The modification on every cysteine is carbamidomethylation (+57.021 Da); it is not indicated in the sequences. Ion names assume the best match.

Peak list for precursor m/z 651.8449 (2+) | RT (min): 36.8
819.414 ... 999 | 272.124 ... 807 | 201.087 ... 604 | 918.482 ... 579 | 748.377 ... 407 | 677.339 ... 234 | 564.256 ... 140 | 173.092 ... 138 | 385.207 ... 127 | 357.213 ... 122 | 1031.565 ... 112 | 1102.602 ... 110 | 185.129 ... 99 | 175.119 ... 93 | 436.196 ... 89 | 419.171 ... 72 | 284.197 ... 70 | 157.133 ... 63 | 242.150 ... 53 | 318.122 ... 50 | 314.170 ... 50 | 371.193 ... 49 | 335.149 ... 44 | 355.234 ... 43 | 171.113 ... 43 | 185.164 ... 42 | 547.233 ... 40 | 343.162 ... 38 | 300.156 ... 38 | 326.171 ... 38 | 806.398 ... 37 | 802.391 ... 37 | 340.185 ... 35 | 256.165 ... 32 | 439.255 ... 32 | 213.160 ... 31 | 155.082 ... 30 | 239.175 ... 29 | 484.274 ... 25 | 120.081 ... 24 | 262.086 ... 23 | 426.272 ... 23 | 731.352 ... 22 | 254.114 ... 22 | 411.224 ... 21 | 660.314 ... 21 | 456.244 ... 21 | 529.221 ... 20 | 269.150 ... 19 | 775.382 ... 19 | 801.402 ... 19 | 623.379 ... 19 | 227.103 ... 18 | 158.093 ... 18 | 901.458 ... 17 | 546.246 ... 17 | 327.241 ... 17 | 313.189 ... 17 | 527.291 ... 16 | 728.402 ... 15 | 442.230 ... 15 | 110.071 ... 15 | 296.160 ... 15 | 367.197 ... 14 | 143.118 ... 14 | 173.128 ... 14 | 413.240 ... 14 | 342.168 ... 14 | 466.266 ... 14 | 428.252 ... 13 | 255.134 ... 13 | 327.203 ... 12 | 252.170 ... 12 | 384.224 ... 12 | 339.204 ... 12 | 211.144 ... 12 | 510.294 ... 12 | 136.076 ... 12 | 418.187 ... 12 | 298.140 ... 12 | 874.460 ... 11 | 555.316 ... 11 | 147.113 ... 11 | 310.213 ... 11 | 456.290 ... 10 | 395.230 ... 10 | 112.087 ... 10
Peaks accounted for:
| m/z | ion |
|---|---|
| 112.09 | imm(R-NH3) |
| 143.12 | int(VA-CO) |
| 157.13 | int(AL-CO) |
| 158.09 | y1-NH3 |
| 171.11 | int(VA) |
| 173.09 | a2 |
| 175.12 | y1 |
| 185.13 | int(AL) |
| 185.16 | int(LV-CO) |
| 201.09 | b2 |
| 213.16 | int(LV) |
| 242.15 | int(LQ) |
| 254.11 | b3-H2O |
| 256.17 | int(AAL) |
| 262.09 | int(TC) |
| 272.12 | b3 |
| 284.20 | int(ALV) |
| 296.16 | int(EAL-H2O) |
| 313.19 | int(ALQ) |
| 314.17 | int(EAL) |
| 318.12 | y2-NH3 |
| 335.15 | y2 |
| 355.23 | int(ALVA) |
| 357.21 | a4 |
| 367.20 | b4-H2O |
| 384.22 | int(AALQ) |
| 385.21 | b4 |
| 413.24 | int(EALV) |
| 418.19 | y3-H2O |
| 419.17 | y3-NH3 |
| 436.20 | y3 |
| 466.27 | b5-H2O |
| 484.27 | b5 |
| 546.25 | y4-H2O |
| 547.23 | y4-NH3 |
| 555.32 | b6 |
| 564.26 | y4 |
| 660.31 | y5-NH3 |
| 677.34 | y5 |
| 731.35 | y6-NH3 |
| 748.38 | y6 |
| 801.40 | y7-H2O |
| 802.39 | y7-NH3 |
| 819.41 | y7 |
| 901.46 | y8-NH3 |
| 918.48 | y8 |
| 1031.57 | y9 |
| 1102.60 | y10 |
Peptide call: AEALVAALQTCR, very high
Modified residues: only the fixed ones
Elemental formula: C54H95N17O18S
Calculated monoisotopic mass: 1301.6762 Da
Backbone bonds with an ion: 10 of 11
Residues the ladder does not order: A1-E2

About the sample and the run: Conditions of this sample: run type: standard. Fragmentation was done with HCD. Material: synthetic peptides.